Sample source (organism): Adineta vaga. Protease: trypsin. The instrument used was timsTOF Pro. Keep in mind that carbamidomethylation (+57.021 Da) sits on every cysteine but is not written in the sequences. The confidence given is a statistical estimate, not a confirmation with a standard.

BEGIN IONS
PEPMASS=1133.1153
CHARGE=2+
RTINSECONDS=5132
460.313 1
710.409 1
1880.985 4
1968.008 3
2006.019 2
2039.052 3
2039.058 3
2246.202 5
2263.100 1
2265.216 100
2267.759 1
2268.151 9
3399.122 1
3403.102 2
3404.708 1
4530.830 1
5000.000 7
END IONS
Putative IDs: {"ILASPLDNLCTLHEIDTVLK": "90%"}
Molecular formula: C100H169N25O32S; Matched intensity: 79%; Bonds covered: 6 of 19; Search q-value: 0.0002; Stretches of unproven order: P5-D7, N8-D16, T17-V18, L19-K20
Peak identities: [(460.31, "y4"), (1880.99, "y16"), (1968.01, "y17"), (2039.05, "y18"), (710.41, "b7"), (2006.02, "b18"), (2265.22, "parent")]